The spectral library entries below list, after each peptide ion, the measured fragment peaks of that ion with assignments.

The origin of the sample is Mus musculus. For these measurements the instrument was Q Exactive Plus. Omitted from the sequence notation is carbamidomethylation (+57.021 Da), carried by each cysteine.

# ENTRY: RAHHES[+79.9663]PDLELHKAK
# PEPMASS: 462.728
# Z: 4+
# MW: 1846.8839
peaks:
129.10: 3215 y(1)-18 | 130.09: 569 y(1)-17 | 147.11: 833 y(1) | 149.04: 498 | 167.05: 930
218.15: 928 y(2) | 237.64: 500 | 242.15: 897 y(4)^2 | 251.15: 539 int. LH | 251.63: 861 b(4)^2
266.16: 974 int. HK | 298.70: 874 y(5)^2 | 316.16: 699 b(5)^2 | 337.21: 614 a(3) | 341.01: 942
346.24: 861 y(3) | 350.67: 2646 b(6)-98^2 | 359.03: 10000 | 365.20: 2703 b(3) | 429.09: 7070
433.73: 611 | 433.98: 771 | 438.23: 1103 prec-98^4 | 438.48: 1476 prec-98^4 M+1 | 445.12: 1449
456.71: 2168 b(8)-98^2 | 457.25: 508 | 458.22: 905 prec-18^4 | 458.47: 894 prec-17^4 | 465.29: 510 y(4)-18
483.30: 1581 y(4) | 502.26: 710 b(4) | 505.69: 2852 b(8)^2 | 513.25: 874 b(9)-98^2 | 525.80: 692 y(9)^2
541.27: 511 | 562.24: 519 b(9)^2 | 577.77: 989 b(10)-98^2 | 596.39: 997 y(5) | 626.75: 996 b(10)^2
Confidence: confident